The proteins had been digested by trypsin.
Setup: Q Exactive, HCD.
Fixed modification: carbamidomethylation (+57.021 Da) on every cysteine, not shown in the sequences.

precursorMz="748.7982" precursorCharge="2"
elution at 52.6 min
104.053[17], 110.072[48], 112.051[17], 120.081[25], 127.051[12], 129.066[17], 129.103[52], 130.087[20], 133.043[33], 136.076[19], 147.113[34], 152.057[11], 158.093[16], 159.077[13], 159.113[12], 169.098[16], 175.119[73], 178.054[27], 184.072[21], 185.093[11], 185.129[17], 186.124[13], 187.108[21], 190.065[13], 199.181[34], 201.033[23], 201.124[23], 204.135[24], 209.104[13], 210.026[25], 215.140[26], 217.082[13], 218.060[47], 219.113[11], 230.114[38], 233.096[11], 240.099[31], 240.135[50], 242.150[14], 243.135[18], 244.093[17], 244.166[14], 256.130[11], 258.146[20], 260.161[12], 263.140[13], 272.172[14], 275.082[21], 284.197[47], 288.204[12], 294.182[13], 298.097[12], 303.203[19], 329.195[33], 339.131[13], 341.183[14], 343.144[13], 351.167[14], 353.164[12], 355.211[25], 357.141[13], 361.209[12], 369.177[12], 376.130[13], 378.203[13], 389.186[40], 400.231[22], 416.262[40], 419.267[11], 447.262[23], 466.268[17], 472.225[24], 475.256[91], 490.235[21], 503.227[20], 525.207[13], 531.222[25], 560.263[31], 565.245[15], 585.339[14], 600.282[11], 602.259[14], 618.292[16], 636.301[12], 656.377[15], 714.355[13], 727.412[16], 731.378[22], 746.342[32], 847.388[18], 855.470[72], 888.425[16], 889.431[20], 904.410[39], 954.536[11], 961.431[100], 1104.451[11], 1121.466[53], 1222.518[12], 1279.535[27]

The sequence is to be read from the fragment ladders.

Precursor m/z 748.7982, charge 2+, neutral mass 1495.582 Da.

Reading from the C-terminal end, the y series starts at water plus a proton (19.018):
y1 175.119: +156.101 = R
y2 272.172: +97.053 = P
y3 329.195: +57.023 = G
y4 400.231: +71.036 = A
y5 560.263: +160.032 = C(+57.02)
y6 746.342: +186.079 = W
y7 847.388: +101.046 = T
y8 904.410: +57.022 = G
y9 961.431: +57.021 = G
y10 1121.466: +160.035 = C(+57.02)
y11 1222.518: +101.052 = T
y12 1279.535: +57.017 = G
Last y ion to MH+: 217.05 = a gap (could be C(+57.02) + G, in either order)

Here is the b series, read from the N-terminus and starting from a proton (1.007):
b2 218.060: +217.053 = a gap (could be C(+57.02) + G, in either order)
b3 275.082: +57.022 = G
b4 376.130: +101.048 = T

The steps fix [217.053 Da]GTCGGTWCAGPR, where a mass stands for residues that they leave open.

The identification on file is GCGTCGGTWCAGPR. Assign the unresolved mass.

GC[+57.0215] accounts for the 217.053 gap (calc. 217.052).
Whole peptide: calculated 1495.575 Da, measured 1495.582.

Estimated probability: 0.99
Peak assignments:
961.43: y9
175.12: y1
1121.47: y10
218.06: b2
904.41: y8
329.20: y3
133.04: C(cam) immonium
746.34: y6
560.26: y5
1279.54: y12
400.23: y4
275.08: b3
847.39: y7
158.09: y1-NH3
272.17: y2
190.07: a2
376.13: b4
1222.52: y11